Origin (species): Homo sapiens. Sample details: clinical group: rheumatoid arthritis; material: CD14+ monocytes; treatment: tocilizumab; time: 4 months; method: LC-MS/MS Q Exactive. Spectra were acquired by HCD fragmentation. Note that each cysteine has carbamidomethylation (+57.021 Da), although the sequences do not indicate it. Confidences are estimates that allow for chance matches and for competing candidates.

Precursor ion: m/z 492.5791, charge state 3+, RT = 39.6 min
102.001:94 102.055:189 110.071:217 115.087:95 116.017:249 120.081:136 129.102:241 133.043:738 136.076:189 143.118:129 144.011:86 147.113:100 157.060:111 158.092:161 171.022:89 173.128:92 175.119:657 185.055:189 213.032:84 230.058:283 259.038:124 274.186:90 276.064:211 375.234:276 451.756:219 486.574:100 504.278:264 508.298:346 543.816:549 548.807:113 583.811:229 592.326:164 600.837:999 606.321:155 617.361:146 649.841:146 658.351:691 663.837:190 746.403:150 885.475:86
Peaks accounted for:
600.837: y10^2
133.043: a1
658.351: y11^2
175.119: y1
543.816: y9^2
508.298: y8^2
375.234: y3
504.278: y4
451.756: y7^2
276.064: b2
102.055: immonium E
592.326: y10-17^2
158.092: y1-17
746.403: y6
649.841: y11-17^2
617.361: y5
486.574: parent-18^3
274.186: y2
885.475: y7-17
Peptide matches:
1. CDNALRELETVR [confident, 99%]
Monoisotopic mass: 1474.7198 Da
Cleavages seen: 11 of 11
Organism: Homo sapiens
Neutral mass: 1474.715 Da
Order not fixed by the main ion series: none